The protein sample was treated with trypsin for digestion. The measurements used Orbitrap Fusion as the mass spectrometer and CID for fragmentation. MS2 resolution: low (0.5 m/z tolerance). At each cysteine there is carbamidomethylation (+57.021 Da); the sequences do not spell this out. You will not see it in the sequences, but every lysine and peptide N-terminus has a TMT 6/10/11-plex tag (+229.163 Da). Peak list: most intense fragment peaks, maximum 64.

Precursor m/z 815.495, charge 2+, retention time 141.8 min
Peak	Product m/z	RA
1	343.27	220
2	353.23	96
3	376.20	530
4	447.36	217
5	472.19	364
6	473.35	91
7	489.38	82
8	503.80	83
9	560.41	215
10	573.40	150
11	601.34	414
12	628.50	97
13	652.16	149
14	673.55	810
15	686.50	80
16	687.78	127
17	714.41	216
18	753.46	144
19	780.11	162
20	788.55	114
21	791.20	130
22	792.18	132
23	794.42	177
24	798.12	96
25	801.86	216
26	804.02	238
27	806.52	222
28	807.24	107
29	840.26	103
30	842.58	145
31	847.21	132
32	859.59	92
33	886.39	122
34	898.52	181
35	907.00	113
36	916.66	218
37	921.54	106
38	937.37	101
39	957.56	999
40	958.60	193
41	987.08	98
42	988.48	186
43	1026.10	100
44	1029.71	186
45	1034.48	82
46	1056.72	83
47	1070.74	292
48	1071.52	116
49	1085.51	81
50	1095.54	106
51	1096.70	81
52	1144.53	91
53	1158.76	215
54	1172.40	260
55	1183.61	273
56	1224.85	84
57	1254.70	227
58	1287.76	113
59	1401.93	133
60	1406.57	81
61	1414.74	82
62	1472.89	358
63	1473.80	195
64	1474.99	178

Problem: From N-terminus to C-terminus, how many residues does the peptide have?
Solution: 10 residues in total.

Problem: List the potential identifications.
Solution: LEELQDILAK, probability 0.99

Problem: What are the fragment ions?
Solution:
343.27,b1
376.20,y1
447.36,y2
472.19,b2
473.35,b2 M+1
560.41,y3
573.40,a3
601.34,b3
673.55,y4
686.50,a4
714.41,b4
788.55,y5
806.52,precursor-H2O 2+
842.58,b5
916.66,y6
957.56,b6
958.60,b6 M+1
1029.71,y7
1070.74,b7
1158.76,y8
1183.61,b8
1254.70,b9
1287.76,y9

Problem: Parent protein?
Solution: Triple functional domain protein (TRIO, O75962), residues 234 to 243.